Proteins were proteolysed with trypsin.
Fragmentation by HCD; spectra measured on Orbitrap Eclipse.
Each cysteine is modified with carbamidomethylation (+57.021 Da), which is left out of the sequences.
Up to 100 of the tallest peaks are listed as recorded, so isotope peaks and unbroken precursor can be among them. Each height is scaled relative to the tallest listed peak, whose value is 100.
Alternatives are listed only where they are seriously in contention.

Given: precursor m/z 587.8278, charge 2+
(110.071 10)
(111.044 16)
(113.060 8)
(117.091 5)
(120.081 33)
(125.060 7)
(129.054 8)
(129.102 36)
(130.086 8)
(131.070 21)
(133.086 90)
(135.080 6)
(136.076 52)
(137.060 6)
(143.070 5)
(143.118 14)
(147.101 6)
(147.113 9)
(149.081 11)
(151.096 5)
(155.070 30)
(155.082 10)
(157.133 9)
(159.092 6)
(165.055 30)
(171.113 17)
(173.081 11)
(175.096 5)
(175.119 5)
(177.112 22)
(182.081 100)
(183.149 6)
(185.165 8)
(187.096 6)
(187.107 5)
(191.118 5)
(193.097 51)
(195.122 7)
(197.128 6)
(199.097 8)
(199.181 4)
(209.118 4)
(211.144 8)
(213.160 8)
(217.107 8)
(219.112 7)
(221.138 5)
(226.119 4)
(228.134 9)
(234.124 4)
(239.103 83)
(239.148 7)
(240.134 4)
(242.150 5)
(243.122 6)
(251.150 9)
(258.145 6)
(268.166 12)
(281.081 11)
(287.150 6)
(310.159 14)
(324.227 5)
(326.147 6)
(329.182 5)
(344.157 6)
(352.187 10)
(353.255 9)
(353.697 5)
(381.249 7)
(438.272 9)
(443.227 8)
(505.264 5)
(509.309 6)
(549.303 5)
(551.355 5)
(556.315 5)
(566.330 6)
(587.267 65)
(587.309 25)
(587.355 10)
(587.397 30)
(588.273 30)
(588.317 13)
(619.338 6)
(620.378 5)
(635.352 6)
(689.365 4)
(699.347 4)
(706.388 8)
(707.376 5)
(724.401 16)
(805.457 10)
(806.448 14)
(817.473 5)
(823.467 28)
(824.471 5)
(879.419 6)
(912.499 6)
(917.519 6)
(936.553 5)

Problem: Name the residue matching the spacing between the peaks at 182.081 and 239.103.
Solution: The residue matching the gap of 57.022 is glycine (G), residue mass 57.021.

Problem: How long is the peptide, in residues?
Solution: The peptide has 12 residues.

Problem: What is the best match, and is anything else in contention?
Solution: GPLINASAVLGY (firm)

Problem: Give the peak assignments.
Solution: {"182.081": "y1", "239.103": "y2", "352.187": "y3", "155.082": "b2", "268.166": "b3", "381.249": "b4", "566.330": "b6", "724.401": "b8", "823.467": "b9", "936.553": "b10", "549.303": "b6-NH3", "635.352": "b7-H2O", "706.388": "b8-H2O", "707.376": "b8-NH3", "805.457": "b9-H2O", "806.448": "b9-NH3", "353.255": "a4", "240.134": "SAV-H2O internal", "258.145": "SAV internal", "324.227": "PLI internal", "329.182": "ASAV internal", "344.157": "NASA internal", "438.272": "PLIN internal", "509.309": "PLINA internal", "136.076": "Imm-Y", "824.471": "b9 isotope"}

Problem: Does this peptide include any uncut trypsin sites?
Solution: None present.

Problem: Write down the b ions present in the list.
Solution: b2, b3, b4, b6, b8, b9 and b10.